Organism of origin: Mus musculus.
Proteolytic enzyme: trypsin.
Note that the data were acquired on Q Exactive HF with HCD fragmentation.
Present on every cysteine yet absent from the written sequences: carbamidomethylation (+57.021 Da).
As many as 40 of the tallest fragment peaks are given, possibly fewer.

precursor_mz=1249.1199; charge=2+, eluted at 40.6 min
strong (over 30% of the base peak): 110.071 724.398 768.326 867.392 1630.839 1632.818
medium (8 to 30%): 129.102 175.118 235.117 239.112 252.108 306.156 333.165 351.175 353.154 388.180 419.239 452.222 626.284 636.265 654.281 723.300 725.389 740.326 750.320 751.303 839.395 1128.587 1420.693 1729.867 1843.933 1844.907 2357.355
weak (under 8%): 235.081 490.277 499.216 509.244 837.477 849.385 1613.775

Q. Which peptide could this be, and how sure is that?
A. SGDGVTHNVPIYEGYALPHAIMR
P(correct): 0.99
Lower-ranked matches: none in contention

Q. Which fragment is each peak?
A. 110.07 [H immonium] | 175.12 [y_1+] | 235.12 [PH internal] | 239.11 [TH internal] | 252.11 [HN internal] | 306.16 [y_2+] | 351.18 [HNV internal] | 353.15 [THN internal] | 419.24 [y_3+] | 452.22 [VTHN internal] | 490.28 [y_4+] | 499.22 [b_6-H2O+] | 626.28 [a_7+] | 636.27 [b_7-H2O+] | 654.28 [b_7+] | 724.40 [y_6+] | 740.33 [a_8+] | 750.32 [b_8-H2O+] | 751.30 [b_8-NH3+] | 768.33 [b_8+] | 837.48 [y_7+] | 839.40 [a_9+] | 849.39 [b_9-H2O+] | 867.39 [b_9+] | 1128.59 [y_10+] | 1420.69 [y_12+] | 1613.78 [y_14-NH3+] | 1630.84 [y_14+] | 1729.87 [y_15+] | 1843.93 [y_16+]

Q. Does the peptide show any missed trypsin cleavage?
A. There are none.

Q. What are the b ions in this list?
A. b7, b8 and b9.